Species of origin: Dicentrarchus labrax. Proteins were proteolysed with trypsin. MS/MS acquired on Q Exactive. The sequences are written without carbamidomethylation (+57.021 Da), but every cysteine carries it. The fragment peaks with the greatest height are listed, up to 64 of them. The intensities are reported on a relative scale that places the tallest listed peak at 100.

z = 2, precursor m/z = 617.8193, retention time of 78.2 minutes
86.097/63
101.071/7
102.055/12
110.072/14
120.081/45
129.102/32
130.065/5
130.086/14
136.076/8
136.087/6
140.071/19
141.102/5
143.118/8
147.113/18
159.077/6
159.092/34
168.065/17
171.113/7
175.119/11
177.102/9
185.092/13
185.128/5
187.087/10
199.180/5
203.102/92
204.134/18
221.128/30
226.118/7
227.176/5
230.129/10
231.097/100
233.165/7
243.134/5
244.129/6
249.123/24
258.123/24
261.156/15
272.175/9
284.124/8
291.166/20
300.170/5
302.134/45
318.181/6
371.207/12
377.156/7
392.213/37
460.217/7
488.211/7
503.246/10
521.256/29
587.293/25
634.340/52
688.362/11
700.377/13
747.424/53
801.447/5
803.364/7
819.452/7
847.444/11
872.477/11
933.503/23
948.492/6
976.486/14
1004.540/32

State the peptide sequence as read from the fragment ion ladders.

The neutral mass is 1233.624 Da for the 2+ precursor at m/z 617.8193.

y series, reading in from the C-terminus, initial value water plus a proton (19.018):
y1 147.113: +128.095 = K
y2 204.134: +57.021 = G
y3 291.166: +87.032 = S
y4 392.213: +101.047 = T
y5 521.256: +129.043 = E
y6 634.340: +113.084 = L/I
y7 747.424: +113.084 = L/I
y8 933.503: +186.079 = W
y9 1004.540: +71.037 = A
Beyond the last y ion, up to the whole peptide (MH+): 230.09 = a gap (could be E + T, or M + V, in either order)

b series from the N-terminal end, starting value H+ (1.007):
b2 231.097: +230.090 = a gap (could be E + T, or M + V, in either order)
b3 302.134: +71.037 = A
b4 488.211: +186.077 = W

Putting the steps together: <gap 230.090>AWLLETSGK. This is not a full sequence. Read L as L or I.

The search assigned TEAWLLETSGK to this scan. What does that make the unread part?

230.090 Da is TE, whose residues add up to 230.090.
Peptide mass: 1233.624 Da (calculated).

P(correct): 99%
Fragment ions:
86.097 → Imm-L/I
102.055 → Imm-E
129.102 → y1-H2O
130.086 → y1-NH3
147.113 → y1
159.092 → Imm-W
199.180 → int. LL-CO
203.102 → a2
204.134 → y2
227.176 → int. LL
230.129 → int. AW-CO
231.097 → b2
243.134 → int. LE
258.123 → int. AW
272.175 → int. WL-CO
284.124 → b3-H2O
291.166 → y3
300.170 → int. WL
302.134 → b3
371.207 → int. AWL
392.213 → y4
460.217 → a4
488.211 → b4
503.246 → y5-H2O
521.256 → y5
634.340 → y6
747.424 → y7
933.503 → y8
1004.540 → y9